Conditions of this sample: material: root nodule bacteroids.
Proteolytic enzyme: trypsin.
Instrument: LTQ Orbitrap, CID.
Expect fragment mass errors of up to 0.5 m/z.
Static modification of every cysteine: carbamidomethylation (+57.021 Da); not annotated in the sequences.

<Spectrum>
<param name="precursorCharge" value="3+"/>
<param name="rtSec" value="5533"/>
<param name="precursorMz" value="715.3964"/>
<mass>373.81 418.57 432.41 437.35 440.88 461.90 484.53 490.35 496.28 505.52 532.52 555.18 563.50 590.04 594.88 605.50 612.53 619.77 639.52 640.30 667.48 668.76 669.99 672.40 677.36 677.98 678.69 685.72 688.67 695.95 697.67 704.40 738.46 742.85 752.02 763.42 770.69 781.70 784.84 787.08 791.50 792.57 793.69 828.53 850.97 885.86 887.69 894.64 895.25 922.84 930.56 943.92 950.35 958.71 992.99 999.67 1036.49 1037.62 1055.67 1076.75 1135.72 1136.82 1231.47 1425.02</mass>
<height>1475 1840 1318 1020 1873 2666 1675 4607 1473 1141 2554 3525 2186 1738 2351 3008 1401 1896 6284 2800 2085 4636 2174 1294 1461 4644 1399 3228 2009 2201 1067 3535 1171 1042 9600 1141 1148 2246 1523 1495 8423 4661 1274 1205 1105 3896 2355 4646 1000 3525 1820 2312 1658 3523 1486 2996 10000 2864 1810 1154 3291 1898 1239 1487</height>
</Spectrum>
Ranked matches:
#1 LDKSKLPNLVNMWDVIMK, confident, 99%
Chemical formula: C97H162N24O26S2
Calculated monoisotopic mass: 2143.1534 Da
Precursor mass error: +6.5 ppm
Share of listed intensity explained: 49%
Cleavages seen: 12 of 17
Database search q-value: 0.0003
Observed mass: 2143.167 Da
Ions assigned:
| m/z | ion |
|---|---|
| 461.90 | y7++ |
| 490.35 | y4 |
| 505.52 | b9++ |
| 555.18 | b10++ |
| 605.50 | y5 |
| 639.52 | y16+++ |
| 667.48 | b6-H2O |
| 668.76 | b12-H2O++ |
| 685.72 | b6 |
| 770.69 | b13++ |
| 787.08 | y13++ |
| 791.50 | y6 |
| 792.57 | y6 isotope |
| 850.97 | y14++ |
| 894.64 | y15++ |
| 922.84 | y7 |
| 958.71 | y16++ |
| 999.67 | b17++ |
| 1036.49 | y8 |
| 1037.62 | y8 isotope |
| 1135.72 | y9 |
| 1136.82 | y9 isotope |